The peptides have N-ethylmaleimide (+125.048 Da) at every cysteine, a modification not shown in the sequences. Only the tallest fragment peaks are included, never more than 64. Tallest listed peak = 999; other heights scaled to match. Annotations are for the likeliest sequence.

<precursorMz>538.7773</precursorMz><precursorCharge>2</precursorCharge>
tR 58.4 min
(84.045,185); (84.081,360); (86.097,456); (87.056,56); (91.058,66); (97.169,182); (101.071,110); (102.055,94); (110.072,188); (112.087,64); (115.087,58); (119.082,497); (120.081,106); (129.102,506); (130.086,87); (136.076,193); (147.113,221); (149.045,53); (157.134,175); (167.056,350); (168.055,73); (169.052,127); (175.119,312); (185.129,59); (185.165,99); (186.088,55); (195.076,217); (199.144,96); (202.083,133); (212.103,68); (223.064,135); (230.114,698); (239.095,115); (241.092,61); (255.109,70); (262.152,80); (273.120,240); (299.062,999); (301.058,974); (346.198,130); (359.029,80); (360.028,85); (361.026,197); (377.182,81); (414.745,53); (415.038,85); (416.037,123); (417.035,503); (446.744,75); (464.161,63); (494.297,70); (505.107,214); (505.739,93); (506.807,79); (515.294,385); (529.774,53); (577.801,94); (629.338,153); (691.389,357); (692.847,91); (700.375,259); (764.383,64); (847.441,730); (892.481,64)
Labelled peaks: 84.05 [immonium Q-NH3], 87.06 [immonium N], 101.07 [immonium Q], 112.09 [immonium R-NH3], 120.08 [immonium F], 175.12 [y1], 212.10 [b2-H2O], 230.11 [b2], 377.18 [b3], 515.29 [y5], 529.77 [precursor-H2O++], 629.34 [y6], 700.38 [y7], 847.44 [y8]
Best match: TQFANPTAAR
Conf.: 0.99
Modifications: none
Formula: C46H73N15O15
Monoisotopic mass: 1075.5411 Da
Error: -0.9 ppm
Matched intensity: 25%
Bonds covered: 5 of 9
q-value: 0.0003

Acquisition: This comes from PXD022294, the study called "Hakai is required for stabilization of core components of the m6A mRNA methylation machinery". Organism(s): Drosophila melanogaster. The sample: strain: S2R+; material: cells; genotype: control knockdown (lacZ dsRNA). The proteins had been digested by trypsin. For these measurements the instrument was Q Exactive Plus and fragmentation was done by HCD.